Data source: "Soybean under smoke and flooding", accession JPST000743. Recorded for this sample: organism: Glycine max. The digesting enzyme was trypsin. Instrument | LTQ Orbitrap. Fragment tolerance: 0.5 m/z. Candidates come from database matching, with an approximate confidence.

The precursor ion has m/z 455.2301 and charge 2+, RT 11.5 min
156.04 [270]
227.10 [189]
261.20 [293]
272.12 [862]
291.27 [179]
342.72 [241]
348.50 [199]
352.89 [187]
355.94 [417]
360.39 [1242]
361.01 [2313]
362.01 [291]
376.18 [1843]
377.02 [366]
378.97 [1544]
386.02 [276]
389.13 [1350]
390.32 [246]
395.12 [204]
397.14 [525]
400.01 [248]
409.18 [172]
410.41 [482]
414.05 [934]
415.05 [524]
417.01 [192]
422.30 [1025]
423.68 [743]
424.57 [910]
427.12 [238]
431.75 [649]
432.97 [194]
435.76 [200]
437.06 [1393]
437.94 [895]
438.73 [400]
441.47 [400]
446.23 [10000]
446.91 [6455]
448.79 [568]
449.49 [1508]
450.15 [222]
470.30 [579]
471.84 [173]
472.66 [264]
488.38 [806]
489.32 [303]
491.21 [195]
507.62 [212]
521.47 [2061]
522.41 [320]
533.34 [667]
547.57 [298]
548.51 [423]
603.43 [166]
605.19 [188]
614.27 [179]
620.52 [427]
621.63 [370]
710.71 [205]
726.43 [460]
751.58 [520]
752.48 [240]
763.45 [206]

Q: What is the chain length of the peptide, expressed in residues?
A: Length: 8 residues.

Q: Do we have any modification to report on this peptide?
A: Yes. Modification entry: oxidation on M6.

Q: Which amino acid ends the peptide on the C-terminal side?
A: K = lysine.

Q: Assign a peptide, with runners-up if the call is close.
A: GTMVVM[Oxidation]QK, probability 0.99

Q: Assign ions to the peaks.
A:
272.12,b(3)-H2O
376.18,y(6)^2
389.13,b(4)
390.32,b(4) M+1
422.30,y(3)
446.23,precursor-H2O^2
470.30,b(5)-H2O
488.38,b(5)
489.32,b(5) M+1
521.47,y(4)
522.41,y(4) M+1
620.52,y(5)
751.58,y(6)
752.48,y(6) M+1
763.45,b(7)

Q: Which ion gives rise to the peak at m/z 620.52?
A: The peak at m/z 620.52 comes from y(5), that is, the last 5 residues (VVMQK), charge 1+.